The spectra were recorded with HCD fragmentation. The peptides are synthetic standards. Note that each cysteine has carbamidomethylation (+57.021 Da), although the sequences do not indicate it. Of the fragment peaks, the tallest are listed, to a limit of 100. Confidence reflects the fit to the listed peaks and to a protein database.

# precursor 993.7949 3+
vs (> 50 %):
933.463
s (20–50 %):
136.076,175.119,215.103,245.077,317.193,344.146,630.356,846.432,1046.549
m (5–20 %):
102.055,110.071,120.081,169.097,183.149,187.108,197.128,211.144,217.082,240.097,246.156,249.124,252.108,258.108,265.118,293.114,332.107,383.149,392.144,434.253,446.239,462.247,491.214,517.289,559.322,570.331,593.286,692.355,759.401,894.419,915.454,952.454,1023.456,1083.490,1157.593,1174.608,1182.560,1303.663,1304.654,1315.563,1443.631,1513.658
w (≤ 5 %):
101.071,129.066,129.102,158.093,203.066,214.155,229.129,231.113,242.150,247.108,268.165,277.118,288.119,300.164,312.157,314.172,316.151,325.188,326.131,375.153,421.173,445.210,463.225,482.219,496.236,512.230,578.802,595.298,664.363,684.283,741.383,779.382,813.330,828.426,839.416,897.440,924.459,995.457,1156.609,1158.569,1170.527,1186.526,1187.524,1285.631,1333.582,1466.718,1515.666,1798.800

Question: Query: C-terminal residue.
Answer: It is arginine (R).

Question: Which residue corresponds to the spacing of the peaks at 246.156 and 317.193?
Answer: Spacing 71.037 -> alanine (A), residue mass 71.037.

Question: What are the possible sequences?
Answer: VDEFPLGGHMVSDEYEQLSSEALEAAR
Chance of being right: 99%

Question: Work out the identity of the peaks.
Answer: 101.071 -> Imm-Q; 102.055 -> Imm-E; 110.071 -> Imm-H; 120.081 -> Imm-F; 136.076 -> Imm-Y; 158.093 -> y1-NH3+; 175.119 -> y1+; 183.149 -> int PL-CO; 187.108 -> a2+; 203.066 -> int SD; 211.144 -> int PL; 214.155 -> int QL-CO; 215.103 -> b2+; 217.082 -> int SE; 229.129 -> y2-NH3+; 240.097 -> int EQ-H2O; 242.150 -> int QL; 245.077 -> int DE; 246.156 -> y2+; 249.124 -> int EF-CO; 252.108 -> int GGH; 258.108 -> int EQ; 265.118 -> int EY-CO; 268.165 -> int PLG; 277.118 -> int EF; 288.119 -> int SEA; 293.114 -> int EY; 300.164 -> y3-NH3+; 314.172 -> int EAL; 316.151 -> a3+; 317.193 -> y3+; 325.188 -> int PLGG; 326.131 -> b3-H2O+; 332.107 -> int SDE; 344.146 -> b3+; 375.153 -> int SSEA; 383.149 -> int GGHM; 392.144 -> int DEF; 421.173 -> int YEQ; 446.239 -> y4+; 462.247 -> int PLGGH; 491.214 -> b4+; 559.322 -> y5+; 578.802 -> y11-H2O++; 593.286 -> int PLGGHM; 630.356 -> y6+; 741.383 -> y7-H2O+; 759.401 -> y7+; 828.426 -> y8-H2O+; 846.432 -> y8+; 915.454 -> y9-H2O+; 924.459 -> a9+; 933.463 -> y9+; 952.454 -> b9+; 1046.549 -> y10+; 1083.490 -> b10+; 1174.608 -> y11+; 1182.560 -> b11+; 1285.631 -> y12-H2O+; 1466.718 -> y13+; 1513.658 -> b14+

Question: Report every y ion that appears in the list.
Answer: y1, y2, y3, y4, y5, y6, y7, y8, y9, y10, y11 and y13.

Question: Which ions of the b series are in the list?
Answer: b2, b3, b4, b9, b10, b11 and b14.

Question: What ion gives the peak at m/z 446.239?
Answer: m/z 446.239, ion y4+, the last 4 residues (EAAR), charge 1+.